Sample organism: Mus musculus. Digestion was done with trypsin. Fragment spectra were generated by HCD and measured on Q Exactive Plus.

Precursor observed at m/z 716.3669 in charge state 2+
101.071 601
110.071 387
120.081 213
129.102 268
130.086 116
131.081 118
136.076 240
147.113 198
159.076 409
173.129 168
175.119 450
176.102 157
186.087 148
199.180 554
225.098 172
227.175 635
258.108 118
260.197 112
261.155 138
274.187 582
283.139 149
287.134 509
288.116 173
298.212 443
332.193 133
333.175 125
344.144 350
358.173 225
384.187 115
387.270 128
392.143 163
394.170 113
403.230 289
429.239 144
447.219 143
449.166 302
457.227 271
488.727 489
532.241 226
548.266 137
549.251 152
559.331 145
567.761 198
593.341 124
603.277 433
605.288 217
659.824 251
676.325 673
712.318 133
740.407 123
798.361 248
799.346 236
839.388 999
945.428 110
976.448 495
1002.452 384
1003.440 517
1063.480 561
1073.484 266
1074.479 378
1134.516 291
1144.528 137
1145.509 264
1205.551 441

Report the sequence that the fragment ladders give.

Precursor at m/z 716.3669 and 2+, hence neutral mass 1430.719 Da.

y-ion ladder, read starting at the C-terminus, from H2O plus a proton (19.018):
y1 175.119: +156.101 = R
y2 274.187: +99.068 = V
y3 403.230: +129.043 = E
y5 605.288: +202.058 = possibly A + M, or D + S
y6 676.325: +71.037 = A
y7 839.388: +163.063 = Y
y8 976.448: +137.060 = H
y9 1063.480: +87.032 = S
y10 1134.516: +71.036 = A
y11 1205.551: +71.035 = A
Whole peptide (MH+) minus the last y ion: 226.18 = tentatively L/I + L/I

b-ion series, N-terminus onward, starting at 1.007 (a proton):
b2 227.175: +226.168 = tentatively L/I + L/I
b3 298.212: +71.037 = A
b ion 593.341: +295.129 = a gap, not read here

Putting the steps together: {226.168}AASHYA{202.058}EVR. This is not a full sequence.

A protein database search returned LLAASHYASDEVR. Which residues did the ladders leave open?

LL weighs 226.168, for the gap of 226.168.
SD weighs 202.059, for the gap of 202.058.
Whole peptide: calculated 1430.715 Da, measured 1430.719.

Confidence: confident
Annotated peaks:
  839.388 y7
  676.325 y6
  227.175 b2
  274.187 y2
  1063.480 y9
  199.180 a2
  976.448 y8
  488.727 y8 2+
  175.119 y1
  298.212 b3
  1205.551 y11
  603.277 y11 2+
  159.076 internal AS
  110.071 imm. H
  344.144 internal DEV
  1134.516 y10
  403.230 y3
  659.824 y12 2+
  136.076 imm. Y
  532.241 y9 2+
  605.288 y5
  567.761 y10 2+
  225.098 internal SH
  593.341 b6
  131.081 internal AS-CO